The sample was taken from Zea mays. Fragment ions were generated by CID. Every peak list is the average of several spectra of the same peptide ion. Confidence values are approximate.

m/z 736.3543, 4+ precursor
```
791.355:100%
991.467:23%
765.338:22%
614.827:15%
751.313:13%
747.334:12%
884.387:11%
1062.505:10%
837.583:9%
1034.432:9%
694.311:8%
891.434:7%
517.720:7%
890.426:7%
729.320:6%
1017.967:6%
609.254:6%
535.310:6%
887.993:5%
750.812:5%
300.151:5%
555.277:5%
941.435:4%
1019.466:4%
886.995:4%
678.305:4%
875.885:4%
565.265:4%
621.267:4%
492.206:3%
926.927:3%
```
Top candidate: PAHLDGSSPGDFGFDPLGLATVPENFER (confidence 90%)
Mods: none
Elemental formula: C132H192N34O43
Theoretical neutral mass: 2941.3883 Da
Cleavages seen: 11 of 27
Annotated peaks: {"b11^2": 517.720, "y4": 565.265, "b7": 678.305, "y5": 694.311, "b8-H2O": 747.334, "b15^2": 750.812, "b8": 765.338, "y6": 791.355, "b18^2": 884.387, "y7": 890.426, "y7 M+1": 891.434, "y8": 991.467, "b21-H2O^2": 1017.967, "b11": 1034.432, "y9": 1062.505}